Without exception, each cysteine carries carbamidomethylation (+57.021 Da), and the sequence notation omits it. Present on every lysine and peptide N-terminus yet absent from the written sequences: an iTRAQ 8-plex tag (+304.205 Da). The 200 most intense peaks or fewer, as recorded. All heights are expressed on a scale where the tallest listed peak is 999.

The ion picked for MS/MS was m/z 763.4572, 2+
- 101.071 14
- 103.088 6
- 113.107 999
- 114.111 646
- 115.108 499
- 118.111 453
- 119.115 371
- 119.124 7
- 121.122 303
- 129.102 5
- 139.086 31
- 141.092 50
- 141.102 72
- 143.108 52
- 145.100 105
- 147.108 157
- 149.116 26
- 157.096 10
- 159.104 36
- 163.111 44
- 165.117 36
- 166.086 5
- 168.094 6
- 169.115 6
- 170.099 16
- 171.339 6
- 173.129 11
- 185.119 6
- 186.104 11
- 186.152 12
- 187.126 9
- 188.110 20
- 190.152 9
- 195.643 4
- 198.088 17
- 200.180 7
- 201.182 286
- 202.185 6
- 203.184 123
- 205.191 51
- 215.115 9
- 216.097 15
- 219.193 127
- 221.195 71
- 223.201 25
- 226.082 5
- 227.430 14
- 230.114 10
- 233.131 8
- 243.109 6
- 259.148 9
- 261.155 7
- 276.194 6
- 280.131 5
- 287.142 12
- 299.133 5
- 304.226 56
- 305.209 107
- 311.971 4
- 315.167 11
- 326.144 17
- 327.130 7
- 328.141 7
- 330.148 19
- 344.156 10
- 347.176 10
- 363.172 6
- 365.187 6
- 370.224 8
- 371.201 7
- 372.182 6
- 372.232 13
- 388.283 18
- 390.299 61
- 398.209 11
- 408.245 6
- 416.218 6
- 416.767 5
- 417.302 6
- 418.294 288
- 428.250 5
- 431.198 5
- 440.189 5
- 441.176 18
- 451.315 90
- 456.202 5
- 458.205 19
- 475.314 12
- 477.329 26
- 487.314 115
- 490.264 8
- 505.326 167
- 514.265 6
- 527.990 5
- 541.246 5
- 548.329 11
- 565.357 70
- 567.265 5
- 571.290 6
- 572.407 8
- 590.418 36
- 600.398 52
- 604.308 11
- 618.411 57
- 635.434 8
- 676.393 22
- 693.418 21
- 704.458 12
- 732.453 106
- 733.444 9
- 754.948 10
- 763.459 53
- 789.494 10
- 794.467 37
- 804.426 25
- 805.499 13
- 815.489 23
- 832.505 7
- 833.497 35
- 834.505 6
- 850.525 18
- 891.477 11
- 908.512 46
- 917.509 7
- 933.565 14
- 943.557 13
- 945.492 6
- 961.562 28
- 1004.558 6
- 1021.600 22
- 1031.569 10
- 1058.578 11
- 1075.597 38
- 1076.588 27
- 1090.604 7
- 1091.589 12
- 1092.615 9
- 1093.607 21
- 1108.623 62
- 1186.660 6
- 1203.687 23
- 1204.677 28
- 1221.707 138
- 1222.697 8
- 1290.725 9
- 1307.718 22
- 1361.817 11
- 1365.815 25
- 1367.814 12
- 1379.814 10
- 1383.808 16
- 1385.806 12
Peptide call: LSINTQNK
Certainty: 0.99
PTMs: only the fixed ones
Calculated mass: 1524.9085 Da
Explained intensity: 68%
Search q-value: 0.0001
Measured neutral mass: 1524.900 Da
Fragment assignments: Q immonium 101.07, reporter ion 113.11, reporter ion 114.11, reporter ion 115.11, reporter ion 118.11, reporter ion 119.12, reporter ion 121.12, tag ion 305.21, int SIN 315.17, int NTQ-H2O 326.14, int NTQ 344.16, a1 390.30, b1 418.29, y1 451.32, a2 477.33, b2-H2O 487.31, b2 505.33, y2-NH3 548.33, y2 565.36, a3 590.42, b3-H2O 600.40, b3 618.41, y3-NH3 676.39, y3 693.42, a4 704.46, b4 732.45, precursor-NH3++ 754.95, precursor++ 763.46, y4 794.47, b5-H2O 815.49, b5 833.50, b5 13C 834.51, y5-NH3 891.48, y5 908.51, a6 933.57, b6-H2O 943.56, b6 961.56, y6-NH3 1004.56, y6 1021.60, b7-NH3 1058.58, b7 1075.60, y7-H2O 1090.60, y7-NH3 1091.59, y7 1108.62

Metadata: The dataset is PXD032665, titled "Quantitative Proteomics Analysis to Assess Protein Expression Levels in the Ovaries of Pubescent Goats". The analysed material came from Capra hircus. Sample details: strain: Anhui white goat; material: ovary; itraq mix: prepubertal and pubertal ovaries. Protein cleavage by trypsin. Mass spectrometer: Q Exactive HF.